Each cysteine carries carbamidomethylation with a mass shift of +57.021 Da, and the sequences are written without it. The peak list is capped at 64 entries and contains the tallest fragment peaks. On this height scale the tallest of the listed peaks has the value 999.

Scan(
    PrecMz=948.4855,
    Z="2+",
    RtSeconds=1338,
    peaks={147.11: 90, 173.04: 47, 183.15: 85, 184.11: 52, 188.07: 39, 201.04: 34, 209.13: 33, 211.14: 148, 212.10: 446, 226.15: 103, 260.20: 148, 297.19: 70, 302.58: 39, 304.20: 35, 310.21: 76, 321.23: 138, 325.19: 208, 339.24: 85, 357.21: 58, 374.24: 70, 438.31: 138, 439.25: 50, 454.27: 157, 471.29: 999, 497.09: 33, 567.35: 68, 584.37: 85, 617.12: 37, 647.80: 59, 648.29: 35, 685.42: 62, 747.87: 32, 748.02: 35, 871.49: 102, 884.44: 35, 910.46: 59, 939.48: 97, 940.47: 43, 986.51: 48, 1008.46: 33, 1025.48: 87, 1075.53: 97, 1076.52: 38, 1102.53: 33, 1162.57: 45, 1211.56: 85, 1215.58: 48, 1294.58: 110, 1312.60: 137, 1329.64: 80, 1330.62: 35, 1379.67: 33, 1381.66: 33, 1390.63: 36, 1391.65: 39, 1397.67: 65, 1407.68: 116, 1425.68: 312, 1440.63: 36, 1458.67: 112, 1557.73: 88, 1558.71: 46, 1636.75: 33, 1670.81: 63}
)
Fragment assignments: 471.29 y4, 212.10 internal PN, 1425.68 b13, 325.19 internal LPN, 454.27 y4-NH3, 260.20 y2, 211.14 internal PL, 321.23 b3-H2O, 438.31 b4, 1312.60 b12, 1407.68 b13-H2O, 1458.67 y13, 1294.58 b12-H2O, 226.15 b2, 871.49 y8, 939.48 p-H2O^2+, 147.11 y1, 1557.73 y14, 1025.48 b9, 1211.56 b11, 339.24 b3, 584.37 y5, 183.15 internal PL-CO, 1329.64 y12, 310.21 internal PLV, 374.24 y3, 567.35 b5, 1670.81 y15, 685.42 y6, 910.46 b8, 647.80 b12-H2O^2+, 357.21 y3-NH3, 184.11 internal PN-CO, 439.25 internal PLVE, 1215.58 y11, 986.51 y9, 648.29 b12-NH3^2+, 884.44 y16^2+, 209.13 b2-NH3, 1008.46 b9-NH3
Match: KPLVENNDDGETLPNIK (99%)
Calculated mass: 1894.9636 Da; Precursor error: -3.8 ppm; Protein match: Multidrug resistance protein 1 (PF3D7_0523000, Q7K6A5); Organism: Plasmodium falciparum

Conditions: The sample material stems from Plasmodium falciparum 3D7. The peptides come from proteins digested with trypsin. Acquisition: HCD on Q Exactive HF.